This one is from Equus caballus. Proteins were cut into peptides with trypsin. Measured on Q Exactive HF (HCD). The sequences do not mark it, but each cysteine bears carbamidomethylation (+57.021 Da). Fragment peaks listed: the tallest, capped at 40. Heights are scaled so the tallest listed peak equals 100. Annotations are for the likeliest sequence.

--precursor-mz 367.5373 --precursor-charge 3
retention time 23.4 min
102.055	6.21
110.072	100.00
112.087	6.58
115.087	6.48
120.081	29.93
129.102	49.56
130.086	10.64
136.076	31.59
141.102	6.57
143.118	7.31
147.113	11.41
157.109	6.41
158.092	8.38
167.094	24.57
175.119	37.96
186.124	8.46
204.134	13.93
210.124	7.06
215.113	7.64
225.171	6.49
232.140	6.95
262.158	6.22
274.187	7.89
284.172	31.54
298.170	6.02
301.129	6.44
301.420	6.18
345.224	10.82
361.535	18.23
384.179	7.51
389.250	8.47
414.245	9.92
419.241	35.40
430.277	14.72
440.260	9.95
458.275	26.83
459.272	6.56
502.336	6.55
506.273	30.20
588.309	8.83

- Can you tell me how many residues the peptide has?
  Residue count: 9.

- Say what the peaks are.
  175.119 = y1 +R; 419.241 = y3 +PF; 210.124 = y3^2; 506.273 = y4 +S; 458.275 = b4; 298.170 = b5^2 +H; 157.109 = y1-H2O; 158.092 = y1-NH3; 440.260 = b4-H2O; 430.277 = a4; 361.535 = parent-H2O^3; 110.072 = imm. H; 112.087 = imm. R-NH3; 120.081 = imm. F

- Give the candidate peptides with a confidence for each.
  1. RLSTHSPFR (confidence 0.98)

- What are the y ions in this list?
  y1, y3 and y4.

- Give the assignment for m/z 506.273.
  m/z 506.273 is due to y4, that is, the last 4 residues (SPFR), charge 1+.

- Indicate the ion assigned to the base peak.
  m/z 110.072 is labelled imm. H, which refers to the immonium ion of histidine.

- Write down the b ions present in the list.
  b4 and b5.